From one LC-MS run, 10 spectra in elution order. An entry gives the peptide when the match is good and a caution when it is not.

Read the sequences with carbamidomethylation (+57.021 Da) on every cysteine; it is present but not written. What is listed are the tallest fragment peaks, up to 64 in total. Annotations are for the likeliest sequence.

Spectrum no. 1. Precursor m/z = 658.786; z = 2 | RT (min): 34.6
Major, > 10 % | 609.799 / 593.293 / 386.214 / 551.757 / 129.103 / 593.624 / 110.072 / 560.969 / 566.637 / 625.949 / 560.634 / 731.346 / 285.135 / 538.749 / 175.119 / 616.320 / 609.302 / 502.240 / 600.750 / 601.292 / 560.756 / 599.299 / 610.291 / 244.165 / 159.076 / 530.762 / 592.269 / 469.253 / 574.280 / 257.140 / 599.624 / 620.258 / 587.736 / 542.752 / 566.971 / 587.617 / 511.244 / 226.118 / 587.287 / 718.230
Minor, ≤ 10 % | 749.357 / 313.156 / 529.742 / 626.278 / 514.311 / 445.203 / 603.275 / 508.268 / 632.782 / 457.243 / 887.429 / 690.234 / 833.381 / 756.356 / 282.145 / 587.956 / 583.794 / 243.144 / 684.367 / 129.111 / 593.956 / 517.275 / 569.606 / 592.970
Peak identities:
175.119 y1 +R
386.214 y3 +PN
159.076 b2 +AS
603.275 b6
469.253 y4-H3PO4
616.320 y5-H3PO4
731.346 y6-H3PO4
530.762 y9-H3PO4²⁺
574.280 y10-H3PO4²⁺
833.381 b8-H3PO4
609.799 parent-H3PO4²⁺
445.203 int(SNKD)
Call: ASSNKDFT(ph)PNR
Posterior probability: 0.99
Explained intensity: 26% | Taxon: Homo sapiens

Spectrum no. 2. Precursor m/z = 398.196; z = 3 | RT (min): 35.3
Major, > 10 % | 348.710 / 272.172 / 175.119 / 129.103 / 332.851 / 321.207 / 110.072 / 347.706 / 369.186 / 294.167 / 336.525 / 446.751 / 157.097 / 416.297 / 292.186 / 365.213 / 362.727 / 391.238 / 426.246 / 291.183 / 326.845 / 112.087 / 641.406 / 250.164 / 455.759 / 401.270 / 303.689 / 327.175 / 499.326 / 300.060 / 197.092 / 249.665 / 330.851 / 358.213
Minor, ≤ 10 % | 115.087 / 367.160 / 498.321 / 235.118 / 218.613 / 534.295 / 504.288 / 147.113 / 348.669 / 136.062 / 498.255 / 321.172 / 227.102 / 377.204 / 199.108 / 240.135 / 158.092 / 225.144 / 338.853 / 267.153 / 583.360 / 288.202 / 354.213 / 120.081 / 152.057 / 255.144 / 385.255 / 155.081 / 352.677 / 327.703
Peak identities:
175.119 y1 +R
288.202 y2 +I
416.297 y3 +K
641.406 y5 +PQ
321.207 y5²⁺
369.186 y9³⁺
158.092 y1-NH3
362.727 y6-H3PO4²⁺
391.238 y7-H3PO4²⁺
455.759 y8-H3PO4²⁺
504.288 y9-H3PO4²⁺
157.097 a2
112.087 imm R-NH3
Call: SPEGT(ph)PQKIR
Posterior probability: 0.99
Explained intensity: 23% | Taxon: Homo sapiens

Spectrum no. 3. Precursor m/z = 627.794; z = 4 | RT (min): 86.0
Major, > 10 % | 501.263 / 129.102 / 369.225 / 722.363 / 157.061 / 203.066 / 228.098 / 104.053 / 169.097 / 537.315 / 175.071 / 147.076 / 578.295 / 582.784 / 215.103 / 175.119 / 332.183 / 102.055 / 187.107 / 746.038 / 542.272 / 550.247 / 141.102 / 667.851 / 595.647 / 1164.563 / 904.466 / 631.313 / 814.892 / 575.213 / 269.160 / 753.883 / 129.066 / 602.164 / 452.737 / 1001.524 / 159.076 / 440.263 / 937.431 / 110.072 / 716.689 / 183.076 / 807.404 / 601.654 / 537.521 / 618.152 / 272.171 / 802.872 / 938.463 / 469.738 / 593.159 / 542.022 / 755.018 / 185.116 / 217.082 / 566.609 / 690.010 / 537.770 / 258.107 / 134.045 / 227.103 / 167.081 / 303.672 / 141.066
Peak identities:
175.119 y1 +R
272.171 y2 +P
369.225 y3 +P
185.116 y3²⁺
440.263 y4 +A
537.315 y5 +P
269.160 y5²⁺
550.247 y11²⁺
755.018 y22³⁺
175.071 b2 +SS
303.672 y6-H3PO4²⁺
332.183 y7-H3PO4²⁺
807.404 y9-H3PO4
904.466 y10-H3PO4
452.737 y10-H3PO4²⁺
1001.524 y11-H3PO4
501.263 y11-H3PO4²⁺
157.061 b2-H2O
228.098 b3-H2O
937.431 b20-H3PO4²⁺
147.076 a2
102.055 imm E
Call: SSAPADSERGPKPEPPGSGS(ph)PAPPR
Posterior probability: 0.95
Explained intensity: 41% | Taxon: Homo sapiens

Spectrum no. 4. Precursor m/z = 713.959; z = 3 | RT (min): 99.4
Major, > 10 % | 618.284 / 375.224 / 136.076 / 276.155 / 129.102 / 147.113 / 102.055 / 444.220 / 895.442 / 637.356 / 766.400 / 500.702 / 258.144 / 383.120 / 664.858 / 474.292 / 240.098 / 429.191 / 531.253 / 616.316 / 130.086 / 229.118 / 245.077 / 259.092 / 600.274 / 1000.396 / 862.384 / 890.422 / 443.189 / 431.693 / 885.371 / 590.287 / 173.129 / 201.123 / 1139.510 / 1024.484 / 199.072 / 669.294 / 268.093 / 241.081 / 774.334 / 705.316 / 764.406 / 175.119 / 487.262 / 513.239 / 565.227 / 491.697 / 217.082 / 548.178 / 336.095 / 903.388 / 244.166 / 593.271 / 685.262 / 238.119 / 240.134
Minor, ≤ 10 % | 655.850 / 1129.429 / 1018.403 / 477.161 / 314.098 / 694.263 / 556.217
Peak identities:
147.113 y1 +K
276.155 y2 +E
375.224 y3 +V
474.292 y4 +V
637.356 y5 +Y
766.400 y6 +E
895.442 y7 +E
1024.484 y8 +E
1139.510 y9 +D
444.220 b4
531.253 b5 +S
618.284 b6 +S
705.316 b7 +S
129.102 y1-H2O
130.086 y1-NH3
258.144 y2-H2O
669.294 y11-H3PO4²⁺
513.239 b5-H2O
600.274 b6-H2O
774.334 b8-H3PO4
903.388 b9-H3PO4
1018.403 b10-H3PO4
590.287 a6
201.123 int(VE-CO)
217.082 int(ED-CO)
229.118 int(VE)
241.081 int(EE-H2O)
245.077 int(ED)
259.092 int(EE)
102.055 imm E
136.076 imm Y
Call: RTADSSSS(ph)EDEEEYVVEK
Posterior probability: 0.95
Explained intensity: 64% | Taxon: Homo sapiens

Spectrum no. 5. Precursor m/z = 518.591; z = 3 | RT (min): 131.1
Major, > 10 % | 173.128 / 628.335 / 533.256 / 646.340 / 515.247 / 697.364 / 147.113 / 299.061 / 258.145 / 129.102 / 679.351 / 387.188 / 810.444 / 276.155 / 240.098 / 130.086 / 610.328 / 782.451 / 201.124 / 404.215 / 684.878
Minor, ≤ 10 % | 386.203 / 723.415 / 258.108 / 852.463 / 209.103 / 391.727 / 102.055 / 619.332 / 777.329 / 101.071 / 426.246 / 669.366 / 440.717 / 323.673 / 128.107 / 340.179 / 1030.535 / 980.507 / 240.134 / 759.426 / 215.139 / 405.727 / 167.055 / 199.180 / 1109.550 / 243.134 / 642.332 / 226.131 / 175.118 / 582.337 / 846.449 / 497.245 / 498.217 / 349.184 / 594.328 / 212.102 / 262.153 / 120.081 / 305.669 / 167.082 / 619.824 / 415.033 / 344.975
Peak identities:
147.113 y1 +K
276.155 y2 +E
404.215 y3 +Q
533.256 y4 +E
646.340 y5 +I
323.673 y5²⁺
759.426 y6 +L
846.449 y7 +S
1030.535 y9 +PS
201.124 b2 +SL
129.102 y1-H2O
130.086 y1-NH3
258.145 y2-H2O
386.203 y3-H2O
387.188 y3-NH3
515.247 y4-H2O
628.335 y5-H2O
684.878 y12-H3PO4²⁺
426.246 b4-H3PO4
262.153 b5-H3PO4²⁺
610.328 b6-H3PO4
305.669 b6-H3PO4²⁺
697.364 b7-H3PO4
777.329 b7-H2O
349.184 b7-H3PO4²⁺
810.444 b8-H3PO4
405.727 b8-H3PO4²⁺
173.128 a2
215.139 int(IE-CO)
240.098 int(EQ-H2O)
243.134 int(IE)
258.108 int(EQ)
101.071 imm Q
102.055 imm E
Call: SLS(ph)RPSSLIEQEK
Posterior probability: 0.98
Explained intensity: 76% | Taxon: Homo sapiens

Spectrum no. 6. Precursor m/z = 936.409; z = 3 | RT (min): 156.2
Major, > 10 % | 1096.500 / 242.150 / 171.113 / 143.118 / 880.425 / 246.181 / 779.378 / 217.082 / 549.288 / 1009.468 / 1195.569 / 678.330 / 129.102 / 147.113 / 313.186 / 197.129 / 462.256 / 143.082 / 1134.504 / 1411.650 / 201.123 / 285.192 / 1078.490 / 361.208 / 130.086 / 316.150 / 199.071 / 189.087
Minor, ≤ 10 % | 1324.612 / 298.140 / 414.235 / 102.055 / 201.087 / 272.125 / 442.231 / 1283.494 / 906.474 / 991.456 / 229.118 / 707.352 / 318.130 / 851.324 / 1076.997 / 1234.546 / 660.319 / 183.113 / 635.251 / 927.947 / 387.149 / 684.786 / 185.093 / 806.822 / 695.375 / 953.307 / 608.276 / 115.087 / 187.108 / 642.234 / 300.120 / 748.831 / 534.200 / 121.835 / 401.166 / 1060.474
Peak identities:
147.113 y1 +K
246.181 y2 +V
361.208 y3 +D
462.256 y4 +T
549.288 y5 +S
678.330 y6 +E
779.378 y7 +T
880.425 y8 +T
1009.468 y9 +E
1096.500 y10 +S
1195.569 y11 +V
1324.612 y12 +E
1411.650 y13 +S
927.947 y17²⁺
171.113 b2 +GL
242.150 b3 +A
313.186 b4 +A
442.231 b5 +E
806.822 b16²⁺
129.102 y1-H2O
130.086 y1-NH3
660.319 y6-H2O
991.456 y9-H2O
1078.490 y10-H2O
1076.997 y21-H3PO4²⁺
1134.504 y22-H3PO4²⁺
1234.546 y24-H3PO4²⁺
143.118 a2
285.192 a4
414.235 a5
115.087 int(AA-CO)
143.082 int(AA)
183.113 int(LS-H2O)
187.108 int(VS)
189.087 int(ST)
199.071 int(SE-H2O)
201.087 int(AE)
201.123 int(LS)
217.082 int(SE)
229.118 int(DL)
272.125 int(AAE)
298.140 int(DLS-H2O)
300.120 int(SET-H2O)
316.150 int(DLS)
318.130 int(SET)
387.149 int(AAED)
102.055 imm E
Call: GLAAEDS(ph)GGDSKDLSEVSETTESTDVK
Posterior probability: 0.90
Other candidates: GLAAEDSGGDS(ph)KDLSEVSETTESTDVK (0.10)
Same sequence; the site is what is uncertain.
Explained intensity: 90% | Taxon: Homo sapiens

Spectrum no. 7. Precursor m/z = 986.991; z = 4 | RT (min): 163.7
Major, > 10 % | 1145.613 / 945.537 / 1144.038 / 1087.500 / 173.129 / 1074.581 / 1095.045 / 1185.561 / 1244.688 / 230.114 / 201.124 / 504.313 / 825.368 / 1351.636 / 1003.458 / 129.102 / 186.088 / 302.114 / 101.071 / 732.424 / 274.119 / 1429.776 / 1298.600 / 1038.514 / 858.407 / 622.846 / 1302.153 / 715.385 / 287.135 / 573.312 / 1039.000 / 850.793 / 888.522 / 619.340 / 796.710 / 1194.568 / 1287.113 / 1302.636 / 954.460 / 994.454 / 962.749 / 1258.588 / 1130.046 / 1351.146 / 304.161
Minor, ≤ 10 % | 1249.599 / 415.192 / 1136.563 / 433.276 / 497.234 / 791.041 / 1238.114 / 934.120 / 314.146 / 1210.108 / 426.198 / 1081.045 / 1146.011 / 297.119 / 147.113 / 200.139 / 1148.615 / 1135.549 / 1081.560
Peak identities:
147.113 y1 +K
433.276 y4 +SAK
504.313 y5 +A
619.340 y6 +D
732.424 y7 +L
888.522 y9 +GV
945.537 y10 +G
1074.581 y11 +E
1145.613 y12 +A
573.312 y12²⁺
1244.688 y13 +V
622.846 y13²⁺
1429.776 y15 +GQ
715.385 y15²⁺
1148.615 y24²⁺
201.124 b2 +SL
825.368 b16²⁺
1003.458 b20²⁺
1087.500 b22²⁺ +PA
1144.038 b23²⁺ +I
1194.568 b24²⁺ +T
796.710 b24³⁺
1258.588 b25²⁺ +Q
1287.113 b26²⁺ +G
858.407 b26³⁺
1351.146 b27²⁺ +Q
934.120 b28³⁺ +V
129.102 y1-H2O
426.198 b5-H2O
497.234 b6-H2O
1298.600 b14-H3PO4
954.460 b20-H3PO4²⁺
994.454 b20-H2O²⁺
1038.514 b22-H3PO4²⁺
1095.045 b23-H3PO4²⁺
1185.561 b24-H2O²⁺
1249.599 b25-H2O²⁺
1238.114 b26-H3PO4²⁺
1302.153 b27-H3PO4²⁺
173.129 a2
186.088 int(QG)
200.139 int(AK)
230.114 int(TQ)
287.135 int(TQG)
314.146 int(QGQ)
415.192 int(TQGQ)
101.071 imm Q
1351.636 b27²⁺ iso1
Call: SLDGAAAVDSADRS(ph)PRPTSAPAITQGQVAEGGVLDASAKK
Posterior probability: 0.70
Other candidates: SLDGAAAVDS(ph)ADRSPRPTSAPAITQGQVAEGGVLDASAKK (0.15)
Same sequence; the site is what is uncertain.
Taxon: Homo sapiens

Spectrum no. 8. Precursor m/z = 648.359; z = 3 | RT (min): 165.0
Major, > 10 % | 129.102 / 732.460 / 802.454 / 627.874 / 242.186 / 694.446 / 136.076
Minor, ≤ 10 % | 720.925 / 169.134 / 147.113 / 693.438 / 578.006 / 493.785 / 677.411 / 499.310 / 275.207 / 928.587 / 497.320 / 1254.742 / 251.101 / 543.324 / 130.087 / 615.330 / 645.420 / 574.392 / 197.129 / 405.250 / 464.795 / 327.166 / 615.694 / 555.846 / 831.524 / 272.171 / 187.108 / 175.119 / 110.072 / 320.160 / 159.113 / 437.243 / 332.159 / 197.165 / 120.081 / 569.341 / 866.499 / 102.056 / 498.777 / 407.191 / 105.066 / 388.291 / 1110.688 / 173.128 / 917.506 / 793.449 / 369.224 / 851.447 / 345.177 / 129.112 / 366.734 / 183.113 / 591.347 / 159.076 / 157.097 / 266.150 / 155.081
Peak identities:
147.113 y1 +K
275.207 y2 +K
388.291 y3 +L
574.392 y5 +SV
732.460 y7 +SA
366.734 y7²⁺
831.524 y8 +V
928.587 y9 +P
464.795 y9²⁺
851.447 y16²⁺
242.186 b2 +IK
405.250 b3 +Y
591.347 b5 +SV
129.102 y1-H2O
130.087 y1-NH3
499.310 y10-H3PO4²⁺
1110.688 y11-H3PO4
555.846 y11-H3PO4²⁺
1254.742 y13-H3PO4
627.874 y13-H3PO4²⁺
677.411 y14-H3PO4²⁺
720.925 y15-H3PO4²⁺
802.454 y16-H3PO4²⁺
866.499 y17-H3PO4²⁺
917.506 b9-H3PO4
615.694 parent-H3PO4³⁺
157.097 int(VG)
159.076 int(SA)
159.113 int(SV-CO)
169.134 int(PV-CO)
187.108 int(SV)
197.129 int(PV)
251.101 int(YS)
345.177 int(VSAS)
407.191 int(YSVG)
136.076 imm Y
Call: IKYSVGSLS(ph)PVSASVLKK
Posterior probability: 0.99
Explained intensity: 74% | Taxon: Homo sapiens

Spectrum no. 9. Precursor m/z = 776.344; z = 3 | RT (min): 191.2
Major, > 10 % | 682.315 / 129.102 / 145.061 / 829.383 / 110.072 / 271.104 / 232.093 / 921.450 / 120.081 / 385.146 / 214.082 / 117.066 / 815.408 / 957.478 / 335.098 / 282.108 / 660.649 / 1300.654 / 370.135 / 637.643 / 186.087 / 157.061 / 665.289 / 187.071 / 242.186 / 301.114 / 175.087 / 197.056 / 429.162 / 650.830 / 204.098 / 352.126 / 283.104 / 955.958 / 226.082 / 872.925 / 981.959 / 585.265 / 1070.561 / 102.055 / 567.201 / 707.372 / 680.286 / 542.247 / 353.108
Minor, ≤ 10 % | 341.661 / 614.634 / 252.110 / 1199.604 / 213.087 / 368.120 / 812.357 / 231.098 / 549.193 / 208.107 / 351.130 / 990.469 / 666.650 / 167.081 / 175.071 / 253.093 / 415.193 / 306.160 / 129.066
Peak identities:
271.104 y2 +HD
385.146 y3 +N
585.265 y5 +SI
682.315 y6 +P
341.661 y6²⁺
829.383 y7 +F
415.193 y7²⁺
957.478 y8 +K
1070.561 y9 +L
1199.604 y10 +E
1300.654 y11 +T
650.830 y11²⁺
707.372 y12²⁺ +I
815.408 y14²⁺ +SE
872.925 y15²⁺ +D
921.450 y16²⁺ +P
145.061 b2 +SG
232.093 b3 +S
253.093 y2-H2O
368.120 y3-NH3
665.289 y6-NH3
812.357 y7-NH3
955.958 y17-H3PO4²⁺
214.082 b3-H2O
301.114 b4-H2O
117.066 a2
204.098 a3
157.061 int(SS-H2O)
175.071 int(SS)
213.087 int(PD)
231.098 int(TE)
242.186 int(LK)
252.110 int(NH)
429.162 int(PDSE)
542.247 int(PDSEI)
102.055 imm E
110.072 imm H
120.081 imm F
Call: SGSSS(ph)PDSEITELKFPSINHD
Posterior probability: 0.90
Explained intensity: 68% | Taxon: Homo sapiens

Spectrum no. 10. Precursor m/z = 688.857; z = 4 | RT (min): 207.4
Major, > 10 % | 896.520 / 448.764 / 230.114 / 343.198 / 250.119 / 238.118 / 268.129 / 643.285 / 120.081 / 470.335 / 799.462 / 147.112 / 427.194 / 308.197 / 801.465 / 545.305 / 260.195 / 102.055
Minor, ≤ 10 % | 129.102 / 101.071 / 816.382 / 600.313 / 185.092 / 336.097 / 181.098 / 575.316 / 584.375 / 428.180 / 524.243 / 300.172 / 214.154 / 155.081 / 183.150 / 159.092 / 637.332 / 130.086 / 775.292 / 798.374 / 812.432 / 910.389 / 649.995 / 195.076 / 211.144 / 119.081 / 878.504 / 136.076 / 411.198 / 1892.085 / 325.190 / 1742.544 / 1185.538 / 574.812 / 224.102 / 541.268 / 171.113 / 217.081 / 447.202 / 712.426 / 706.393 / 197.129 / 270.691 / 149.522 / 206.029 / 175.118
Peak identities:
147.112 y1 +K
260.195 y2 +L
470.335 y4 +PI
584.375 y5 +N
712.426 y6 +Q
799.462 y7 +S
896.520 y8 +P
448.764 y8²⁺
801.465 y15²⁺
230.114 b2 +TQ
343.198 b3 +L
600.313 b5 +WA
816.382 b7 +SE
129.102 y1-H2O
130.086 y1-NH3
878.504 y8-H2O
325.190 b3-H2O
798.374 b7-H2O
155.081 int(PG)
183.150 int(PL-CO)
185.092 int(PS)
211.144 int(PL)
217.081 int(SE)
300.172 int(LW)
308.197 int(PPL)
336.097 int(PGT(ph))
427.194 int(PSQN)
524.243 int(PSQNP)
637.332 int(PSQNPI)
643.285 int(PGT(ph)PPL)
101.071 imm Q
102.055 imm E
159.092 imm W
Call: TQLWASEPGT(ph)PPLPTSLPSQNPILK
Posterior probability: 0.85
Other candidates: TQLWAS(ph)EPGTPPLPTSLPSQNPILK (0.10)
Same sequence; the site is what is uncertain.
Explained intensity: 70% | Taxon: Homo sapiens

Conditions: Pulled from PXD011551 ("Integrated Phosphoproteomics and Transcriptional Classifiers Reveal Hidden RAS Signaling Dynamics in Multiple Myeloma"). The sample was sourced from Homo sapiens. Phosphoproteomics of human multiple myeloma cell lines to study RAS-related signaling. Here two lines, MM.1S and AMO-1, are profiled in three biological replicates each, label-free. Proteolytic enzyme: trypsin. MS2 spectra: HCD, acquired on Q Exactive Plus.